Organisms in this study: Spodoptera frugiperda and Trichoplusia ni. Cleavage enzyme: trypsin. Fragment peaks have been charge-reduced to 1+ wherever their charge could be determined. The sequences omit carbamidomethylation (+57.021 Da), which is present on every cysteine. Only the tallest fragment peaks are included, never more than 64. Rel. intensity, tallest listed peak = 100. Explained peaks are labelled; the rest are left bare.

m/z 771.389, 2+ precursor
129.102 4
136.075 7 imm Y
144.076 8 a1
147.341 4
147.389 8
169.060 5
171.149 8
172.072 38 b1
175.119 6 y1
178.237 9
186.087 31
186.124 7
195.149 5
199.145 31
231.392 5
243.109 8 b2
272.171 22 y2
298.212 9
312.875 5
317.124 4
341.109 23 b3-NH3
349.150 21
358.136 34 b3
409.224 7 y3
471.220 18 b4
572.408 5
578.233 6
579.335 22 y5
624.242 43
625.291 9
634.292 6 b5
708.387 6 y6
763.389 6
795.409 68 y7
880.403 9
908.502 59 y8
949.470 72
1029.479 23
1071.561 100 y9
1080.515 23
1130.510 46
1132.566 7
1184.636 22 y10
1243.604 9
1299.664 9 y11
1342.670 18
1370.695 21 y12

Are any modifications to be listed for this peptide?
Yes, the peptide carries carbamylation on the N-terminus.

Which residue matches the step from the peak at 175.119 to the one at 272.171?
The gap comes to 97.052. The residue that fits is proline (P), residue mass 97.053.

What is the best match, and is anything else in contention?
(+43.01)-QADIYISEGLHPR (fairly confident, 85%); else other (doubtful, 15%)

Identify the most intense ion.
The ion at m/z 1071.561 is y9, corresponding to the last 9 residues (YISEGLHPR), charge 1+.

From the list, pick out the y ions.
y1, y2, y3, y5, y6, y7, y8, y9, y10, y11 and y12.

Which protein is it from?
SFRICE_000619 (LOC118274639, A0A2H1V2E8, Spodoptera frugiperda), residues 105 to 117 (other genes whose proteins hold it: 1).